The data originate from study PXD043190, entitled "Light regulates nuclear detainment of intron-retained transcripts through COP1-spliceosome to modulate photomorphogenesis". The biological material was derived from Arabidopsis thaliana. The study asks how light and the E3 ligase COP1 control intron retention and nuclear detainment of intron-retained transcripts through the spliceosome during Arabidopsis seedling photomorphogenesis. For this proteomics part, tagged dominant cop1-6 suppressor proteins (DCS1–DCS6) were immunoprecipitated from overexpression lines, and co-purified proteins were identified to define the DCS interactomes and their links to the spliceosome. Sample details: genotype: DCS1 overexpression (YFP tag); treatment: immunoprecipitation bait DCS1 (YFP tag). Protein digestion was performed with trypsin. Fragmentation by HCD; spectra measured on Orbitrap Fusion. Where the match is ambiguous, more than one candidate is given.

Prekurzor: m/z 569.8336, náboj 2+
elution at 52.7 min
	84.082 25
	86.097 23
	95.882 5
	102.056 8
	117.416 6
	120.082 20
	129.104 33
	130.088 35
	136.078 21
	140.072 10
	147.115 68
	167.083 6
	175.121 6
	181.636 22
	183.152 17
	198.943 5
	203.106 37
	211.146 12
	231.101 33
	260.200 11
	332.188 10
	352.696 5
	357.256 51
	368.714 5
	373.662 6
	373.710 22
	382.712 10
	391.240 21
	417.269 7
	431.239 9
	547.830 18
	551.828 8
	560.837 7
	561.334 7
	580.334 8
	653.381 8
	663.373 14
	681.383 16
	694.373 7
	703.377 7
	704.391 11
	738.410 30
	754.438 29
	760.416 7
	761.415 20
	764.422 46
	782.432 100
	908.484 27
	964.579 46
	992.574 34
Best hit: RLFYTTPLK
How sure: near certain
Close rivals: nothing close
Elemental formula: C55H87N13O13
Calculated mass: 1137.6546 Da
Precursor error: -1.7 ppm
Intensity explained: 70%
Backbone bonds with an ion: 6 of 8
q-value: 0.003
Peak assignments: y1 = 147.115 | y2 = 260.200 | y3 = 357.256 | b3 = 417.269 | b4 = 580.334 | b5 = 681.383 | b6 = 782.432 | b8 = 992.574 | y1-18 = 129.104 | y1-17 = 130.088 | b5-18 = 663.373 | b5-18^2 = 332.188 | b6-18 = 764.422 | b6-18^2 = 382.712 | b7-18^2 = 431.239 | a6 = 754.438 | a8 = 964.579 | p-18^2 = 560.837 | p-17^2 = 561.334 | int. PL-28 = 183.152 | int. TT = 203.106 | int. PL = 211.146 | K-17 immonium = 84.082 | L/I immonium = 86.097 | F immonium = 120.082 | Y immonium = 136.078